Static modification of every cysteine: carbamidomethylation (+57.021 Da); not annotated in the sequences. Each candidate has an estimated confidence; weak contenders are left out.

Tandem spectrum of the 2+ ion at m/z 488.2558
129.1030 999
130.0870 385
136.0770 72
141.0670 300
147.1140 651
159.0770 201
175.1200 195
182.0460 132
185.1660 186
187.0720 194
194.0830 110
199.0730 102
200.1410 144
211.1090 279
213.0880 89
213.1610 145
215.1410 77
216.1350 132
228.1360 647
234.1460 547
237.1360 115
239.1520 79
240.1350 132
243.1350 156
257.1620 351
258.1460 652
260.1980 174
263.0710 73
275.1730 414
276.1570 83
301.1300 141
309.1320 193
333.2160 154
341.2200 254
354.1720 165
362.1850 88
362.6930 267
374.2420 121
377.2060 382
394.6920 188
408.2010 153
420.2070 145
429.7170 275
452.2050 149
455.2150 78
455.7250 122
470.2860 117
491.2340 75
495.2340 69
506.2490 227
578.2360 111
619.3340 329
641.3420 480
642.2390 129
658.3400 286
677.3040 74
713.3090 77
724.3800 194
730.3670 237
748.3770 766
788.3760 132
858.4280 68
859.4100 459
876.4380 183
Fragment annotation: y1 147.11, y2 276.16, y3 377.21, y4 506.25, y5 619.33, y6 748.38, y7 876.44, b2 228.14, y1-H2O 129.10, y1-NH3 130.09, y2-H2O 258.15, y6-H2O 730.37, y7-H2O 858.43, y7-NH3 859.41, y7-H2O++ 429.72, b2-NH3 211.11, a2 200.14
ID: VQELETEK
Assignment confidence: 99%
Precursor mass error: +5.1 ppm | Cleavages seen: 7 of 7 | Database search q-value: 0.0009

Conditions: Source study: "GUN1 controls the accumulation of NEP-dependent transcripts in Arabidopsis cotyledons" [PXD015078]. organism=Arabidopsis thaliana. Experimental condition: strain: Col-0; genotype: wild type; material: seedlings (cotyledons); treatment: lincomycin; time: 6 days after sowing; extract: soluble protein fraction. For digestion, trypsin was used. The measurements were made on Q Exactive.